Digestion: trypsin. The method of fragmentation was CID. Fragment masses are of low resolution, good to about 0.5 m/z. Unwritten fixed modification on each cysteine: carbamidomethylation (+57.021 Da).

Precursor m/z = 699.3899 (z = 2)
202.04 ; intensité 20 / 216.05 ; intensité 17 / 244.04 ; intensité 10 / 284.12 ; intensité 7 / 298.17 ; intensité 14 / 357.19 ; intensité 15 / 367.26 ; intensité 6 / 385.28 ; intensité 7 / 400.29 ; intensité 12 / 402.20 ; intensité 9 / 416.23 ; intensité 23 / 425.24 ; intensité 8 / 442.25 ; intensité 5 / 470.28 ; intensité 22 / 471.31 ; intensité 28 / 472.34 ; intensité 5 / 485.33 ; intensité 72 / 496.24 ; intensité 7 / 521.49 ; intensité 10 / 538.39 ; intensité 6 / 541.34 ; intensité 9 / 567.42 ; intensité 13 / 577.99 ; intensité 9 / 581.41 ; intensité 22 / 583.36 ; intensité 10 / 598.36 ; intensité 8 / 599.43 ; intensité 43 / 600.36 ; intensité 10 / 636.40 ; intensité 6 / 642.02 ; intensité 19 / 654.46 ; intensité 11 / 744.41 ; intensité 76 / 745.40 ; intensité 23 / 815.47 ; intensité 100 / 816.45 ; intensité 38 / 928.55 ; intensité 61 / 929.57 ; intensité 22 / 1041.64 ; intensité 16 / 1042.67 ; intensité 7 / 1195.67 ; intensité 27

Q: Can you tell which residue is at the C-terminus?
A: The residue is arginine (R).

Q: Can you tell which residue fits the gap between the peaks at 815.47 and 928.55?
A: The residue matching the gap of 113.08 is leucine or isoleucine (L/I), residue mass 113.08.

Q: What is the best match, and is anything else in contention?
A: DGALLIAGSEAPKR (very strong)

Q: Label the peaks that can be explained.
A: 216.05 (a3+), 244.04 (b3+), 357.19 (b4+), 400.29 (y3+), 442.25 (a5+), 470.28 (b5+), 471.31 (y4+), 472.34 (y4+ 13C), 521.49 (y10++), 577.99 (y11++), 583.36 (b6+), 600.36 (y5+), 636.40 (b7-H2O+), 642.02 (y13++), 654.46 (b7+), 744.41 (y7+), 745.40 (y7+ 13C), 815.47 (y8+), 816.45 (y8+ 13C), 928.55 (y9+), 929.57 (y9+ 13C), 1041.64 (y10+), 1042.67 (y10+ 13C), 1195.67 (a13+)

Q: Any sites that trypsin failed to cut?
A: Missed sites: 1, after K13.